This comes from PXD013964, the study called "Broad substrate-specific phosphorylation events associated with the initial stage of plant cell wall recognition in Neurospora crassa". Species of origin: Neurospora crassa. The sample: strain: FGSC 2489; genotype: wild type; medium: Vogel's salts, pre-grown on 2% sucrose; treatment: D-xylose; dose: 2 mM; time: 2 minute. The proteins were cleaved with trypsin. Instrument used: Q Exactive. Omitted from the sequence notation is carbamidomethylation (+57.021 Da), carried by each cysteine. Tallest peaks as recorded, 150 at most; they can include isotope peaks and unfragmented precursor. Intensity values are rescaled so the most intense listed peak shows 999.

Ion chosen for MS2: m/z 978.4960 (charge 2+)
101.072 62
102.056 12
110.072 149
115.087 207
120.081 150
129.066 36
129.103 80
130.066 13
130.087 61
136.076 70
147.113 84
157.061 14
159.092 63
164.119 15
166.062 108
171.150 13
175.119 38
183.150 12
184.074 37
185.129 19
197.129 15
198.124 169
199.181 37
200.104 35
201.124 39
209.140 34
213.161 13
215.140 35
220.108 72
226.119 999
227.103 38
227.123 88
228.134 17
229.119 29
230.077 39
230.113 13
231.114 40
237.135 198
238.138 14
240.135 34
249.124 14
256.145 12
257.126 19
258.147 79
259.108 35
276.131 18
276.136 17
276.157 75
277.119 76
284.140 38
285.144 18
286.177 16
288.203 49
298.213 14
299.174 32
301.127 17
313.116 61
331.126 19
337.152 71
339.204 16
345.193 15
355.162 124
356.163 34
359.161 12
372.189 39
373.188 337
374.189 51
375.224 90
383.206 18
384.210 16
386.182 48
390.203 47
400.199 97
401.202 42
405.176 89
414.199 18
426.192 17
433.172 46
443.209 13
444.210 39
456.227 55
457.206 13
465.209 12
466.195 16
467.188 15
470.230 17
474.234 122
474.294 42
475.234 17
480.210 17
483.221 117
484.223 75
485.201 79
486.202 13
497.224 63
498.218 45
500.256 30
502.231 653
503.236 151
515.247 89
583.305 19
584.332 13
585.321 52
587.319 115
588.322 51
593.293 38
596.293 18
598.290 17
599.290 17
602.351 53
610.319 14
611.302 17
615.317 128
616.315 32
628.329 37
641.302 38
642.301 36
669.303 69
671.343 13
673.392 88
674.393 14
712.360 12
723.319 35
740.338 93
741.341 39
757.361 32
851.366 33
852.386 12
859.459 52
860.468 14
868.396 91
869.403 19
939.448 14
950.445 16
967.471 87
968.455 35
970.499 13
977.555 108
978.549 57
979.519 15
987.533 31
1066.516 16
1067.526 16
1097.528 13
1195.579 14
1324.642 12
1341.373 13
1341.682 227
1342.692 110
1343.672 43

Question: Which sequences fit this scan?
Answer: PQFEIPEQQWAQVVEK [confident, 99%]

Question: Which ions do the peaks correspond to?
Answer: 147.113: y_1, 276.157: y_2, 375.224: y_3, 474.294: y_4, 602.351: y_5, 673.392: y_6, 859.459: y_7, 987.533: y_8, 1341.682: y_11, 671.343: y_11^2, 226.119: b_2, 373.188: b_3, 502.231: b_4, 615.317: b_5, 712.360: b_6, 1097.528: b_9, 129.103: y_1-H2O, 130.087: y_1-NH3, 258.147: y_2-H2O, 585.321: y_5-NH3, 970.499: y_8-NH3, 1324.642: y_11-NH3, 485.201: b_4-NH3, 598.290: b_5-NH3, 198.124: a_2, 345.193: a_3, 474.234: a_4, 587.319: a_5, 200.104: int(AQ), 201.124: int(VE-CO), 227.103: int(PE), 228.134: int(QV), 229.119: int(VE), 249.124: int(FE-CO), 257.126: int(QQ), 259.108: int(FE-H2O), 276.136: int(QF), 277.119: int(FE), 299.174: int(AQV), 337.152: int(PEQ-H2O), 355.162: int(PEQ), 386.182: int(QWA), 390.203: int(FEI), 405.176: int(QFE), 483.221: int(PEQQ), 669.303: int(PEQQW), 740.338: int(PEQQWA), 101.072: imm. Q, 102.056: imm. E, 120.081: imm. F, 159.092: imm. W, 227.123: b_2 13C, 356.163: int(PEQ) 13C, 374.189: b_3 13C, 475.234: a_4 13C, 484.223: int(PEQQ) 13C, 486.202: b_4-NH3 13C, 503.236: b_4 13C, 588.322: a_5 13C, 616.315: b_5 13C, 674.393: y_6 13C, 741.341: int(PEQQWA) 13C, 860.468: y_7 13C, 1342.692: y_11 13C

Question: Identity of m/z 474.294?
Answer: m/z 474.294, ion y_4, the last 4 residues (VVEK), charge 1+.